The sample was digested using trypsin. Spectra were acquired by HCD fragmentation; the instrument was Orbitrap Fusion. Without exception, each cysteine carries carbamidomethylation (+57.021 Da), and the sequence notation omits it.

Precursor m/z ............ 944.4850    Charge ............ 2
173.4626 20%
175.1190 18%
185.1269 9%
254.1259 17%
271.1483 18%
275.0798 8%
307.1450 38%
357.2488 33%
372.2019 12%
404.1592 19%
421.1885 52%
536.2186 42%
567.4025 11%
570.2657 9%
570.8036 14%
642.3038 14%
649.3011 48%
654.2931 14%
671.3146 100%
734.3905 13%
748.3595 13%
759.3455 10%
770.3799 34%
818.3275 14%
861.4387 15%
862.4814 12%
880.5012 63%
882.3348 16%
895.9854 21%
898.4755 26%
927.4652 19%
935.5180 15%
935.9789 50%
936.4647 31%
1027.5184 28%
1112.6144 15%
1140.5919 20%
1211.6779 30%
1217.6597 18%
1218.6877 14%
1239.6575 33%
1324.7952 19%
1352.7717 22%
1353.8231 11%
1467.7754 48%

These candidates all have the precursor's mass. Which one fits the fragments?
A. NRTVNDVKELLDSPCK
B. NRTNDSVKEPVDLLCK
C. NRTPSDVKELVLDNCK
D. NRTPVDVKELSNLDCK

C (NRTPSDVKELVLDNCK). Matched b and y ions stand at 3 for A, 3 for B, 19 for C and 5 for D.

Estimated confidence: high
Peaks accounted for: b2-NH3+ 254.1259, b2+ 271.1483, int(NC) 275.0798, y2+ 307.1450, b3+ 372.2019, y3-NH3+ 404.1592, y3+ 421.1885, y4+ 536.2186, b10++ 570.8036, y5+ 649.3011, b6-NH3+ 654.2931, b6+ 671.3146, b13++ 734.3905, y6+ 748.3595, b7+ 770.3799, y7+ 861.4387, b8+ 898.4755, precursor-NH3++ 935.9789, b9+ 1027.5184, a10+ 1112.6144, b10+ 1140.5919, a11+ 1211.6779, y10+ 1217.6597, b11+ 1239.6575, b12+ 1352.7717, b13+ 1467.7754